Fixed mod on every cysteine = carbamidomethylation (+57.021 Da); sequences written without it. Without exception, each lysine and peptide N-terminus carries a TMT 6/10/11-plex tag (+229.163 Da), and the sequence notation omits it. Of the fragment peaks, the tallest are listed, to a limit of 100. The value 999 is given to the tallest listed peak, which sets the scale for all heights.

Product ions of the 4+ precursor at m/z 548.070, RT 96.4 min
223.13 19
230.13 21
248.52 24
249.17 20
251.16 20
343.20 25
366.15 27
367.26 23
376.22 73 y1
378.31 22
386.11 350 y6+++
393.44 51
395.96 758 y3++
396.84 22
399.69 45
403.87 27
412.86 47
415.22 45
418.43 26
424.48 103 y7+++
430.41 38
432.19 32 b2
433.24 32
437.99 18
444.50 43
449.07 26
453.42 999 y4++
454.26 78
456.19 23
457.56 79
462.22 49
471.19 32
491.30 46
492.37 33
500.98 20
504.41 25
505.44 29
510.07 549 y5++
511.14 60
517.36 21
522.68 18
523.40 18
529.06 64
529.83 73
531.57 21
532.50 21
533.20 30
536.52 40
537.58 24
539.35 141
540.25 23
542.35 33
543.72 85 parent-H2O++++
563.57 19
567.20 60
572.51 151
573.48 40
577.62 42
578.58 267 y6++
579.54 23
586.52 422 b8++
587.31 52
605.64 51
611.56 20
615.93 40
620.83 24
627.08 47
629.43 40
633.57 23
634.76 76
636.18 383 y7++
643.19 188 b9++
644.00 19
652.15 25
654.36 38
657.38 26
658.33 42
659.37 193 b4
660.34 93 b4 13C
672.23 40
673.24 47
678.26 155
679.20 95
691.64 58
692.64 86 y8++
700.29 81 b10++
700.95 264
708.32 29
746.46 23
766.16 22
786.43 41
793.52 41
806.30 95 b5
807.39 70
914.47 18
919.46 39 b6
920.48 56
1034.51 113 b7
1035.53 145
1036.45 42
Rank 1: DSINFLDHIN(deam)GKK
Match probability: 98%
Alternative assignments: none close
Mods: deamidation on N10
Chemical formula: C90[13C]12H164N21[15N]3O28
Calculated mass: 2188.2461 Da
Matched intensity: 58%
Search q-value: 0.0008
From protein: Zinc finger matrin-type protein 2 (ZMAT2, Q96NC0)
Position in protein: 91-103
Order taken from the database: D1-S2, I3-N4, G11-K12

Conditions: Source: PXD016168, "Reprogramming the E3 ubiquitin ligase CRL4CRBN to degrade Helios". The sample was taken from Homo sapiens. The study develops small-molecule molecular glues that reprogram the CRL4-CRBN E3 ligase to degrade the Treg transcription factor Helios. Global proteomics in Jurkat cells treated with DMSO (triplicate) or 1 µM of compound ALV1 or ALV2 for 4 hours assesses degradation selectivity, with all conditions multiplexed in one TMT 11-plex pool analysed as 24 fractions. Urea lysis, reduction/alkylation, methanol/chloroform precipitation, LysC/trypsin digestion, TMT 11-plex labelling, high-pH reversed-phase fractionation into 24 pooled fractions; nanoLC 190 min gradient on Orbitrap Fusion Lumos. Sample details: run type: fraction series; strain: Jurkat; material: cells; health: T-cell acute lymphoblastic leukemia cell line; time: 4 hours; tmt channels: vehicle (DMSO) x3, ALV1 1 µM, ALV2 1 µM; fraction: 5. Enzyme: trypsin. The instrument was Orbitrap Fusion Lumos, and the fragmentation method was CID. The fragment scans are low resolution (about ±0.5 m/z).